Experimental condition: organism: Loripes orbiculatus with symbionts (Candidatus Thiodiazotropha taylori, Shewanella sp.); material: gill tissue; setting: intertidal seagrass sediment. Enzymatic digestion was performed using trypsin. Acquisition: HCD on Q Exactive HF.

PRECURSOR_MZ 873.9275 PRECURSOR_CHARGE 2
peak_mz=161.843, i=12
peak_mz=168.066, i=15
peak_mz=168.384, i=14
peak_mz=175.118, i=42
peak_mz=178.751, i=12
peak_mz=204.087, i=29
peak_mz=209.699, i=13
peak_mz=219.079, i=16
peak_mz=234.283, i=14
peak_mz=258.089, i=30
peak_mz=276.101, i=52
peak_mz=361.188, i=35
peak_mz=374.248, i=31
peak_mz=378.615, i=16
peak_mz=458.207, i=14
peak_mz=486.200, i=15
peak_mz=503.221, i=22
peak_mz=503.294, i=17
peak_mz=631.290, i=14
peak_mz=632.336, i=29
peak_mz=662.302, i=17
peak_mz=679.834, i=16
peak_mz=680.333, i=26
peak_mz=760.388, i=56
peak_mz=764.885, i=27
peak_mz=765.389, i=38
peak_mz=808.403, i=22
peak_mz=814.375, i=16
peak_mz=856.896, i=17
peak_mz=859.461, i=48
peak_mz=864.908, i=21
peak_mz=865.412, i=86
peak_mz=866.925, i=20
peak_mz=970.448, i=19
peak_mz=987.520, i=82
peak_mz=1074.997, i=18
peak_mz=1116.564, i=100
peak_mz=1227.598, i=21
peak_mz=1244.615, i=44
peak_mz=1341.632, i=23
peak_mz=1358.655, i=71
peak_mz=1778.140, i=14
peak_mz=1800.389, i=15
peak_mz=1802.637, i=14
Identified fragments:
| m/z | ion |
|---|---|
| 175.118 | y1 |
| 374.248 | y3 |
| 503.294 | y4 |
| 632.336 | y5 |
| 760.388 | y6 |
| 859.461 | y7 |
| 987.520 | y8 |
| 1116.564 | y9 |
| 1244.615 | y10 |
| 1358.655 | y11 |
| 679.834 | y11^2 |
| 764.885 | y13^2 |
| 808.403 | y14^2 |
| 219.079 | b2 |
| 276.101 | b3 |
| 503.221 | b5 |
| 631.290 | b6 |
| 1227.598 | y10-17 |
| 1341.632 | y11-17 |
| 258.089 | b3-18 |
| 486.200 | b5-17 |
| 864.908 | precursor-18^2 |
| 865.412 | precursor-17^2 |
| 680.333 | y11^2 isotope |
| 765.389 | y13^2 isotope |
Top hit: MSGLNQEQVQEEAKR (prob. 99%)
Modifications: none; Precursor mass error: +2.2 ppm; Explained intensity: 75%; Cleavages seen: 13 of 14; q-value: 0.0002; Observed mass: 1745.840 Da